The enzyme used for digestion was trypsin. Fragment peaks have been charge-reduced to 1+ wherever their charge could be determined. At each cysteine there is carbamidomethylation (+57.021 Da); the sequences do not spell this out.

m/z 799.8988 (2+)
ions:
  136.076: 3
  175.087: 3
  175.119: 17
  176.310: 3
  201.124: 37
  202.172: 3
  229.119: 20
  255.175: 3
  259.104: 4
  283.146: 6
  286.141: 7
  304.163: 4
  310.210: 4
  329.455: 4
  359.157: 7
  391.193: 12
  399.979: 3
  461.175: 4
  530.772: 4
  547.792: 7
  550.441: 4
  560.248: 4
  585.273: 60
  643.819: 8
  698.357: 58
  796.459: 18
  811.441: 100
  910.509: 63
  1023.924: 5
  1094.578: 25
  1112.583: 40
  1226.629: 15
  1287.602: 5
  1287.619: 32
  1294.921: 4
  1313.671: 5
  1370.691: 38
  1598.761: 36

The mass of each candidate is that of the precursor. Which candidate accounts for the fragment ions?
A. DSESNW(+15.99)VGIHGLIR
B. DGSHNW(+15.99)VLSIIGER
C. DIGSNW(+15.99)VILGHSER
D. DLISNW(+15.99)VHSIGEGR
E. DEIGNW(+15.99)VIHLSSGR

It's C: DIGSNW(+15.99)VILGHSER.

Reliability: fairly confident, 90%
Fragment annotation: 175.119 y1 | 304.163 y2 | 391.193 y3 | 585.273 y5 | 698.357 y6 | 811.441 y7 | 910.509 y8 | 1112.583 y9 | 1226.629 y10 | 1313.671 y11 | 1370.691 y12 | 229.119 b2 | 286.141 b3 | 1094.578 y9-18 | 547.792 y9-18^2 | 201.124 a2 | 259.104 internal GSN | 461.175 internal GSNW(+15.99)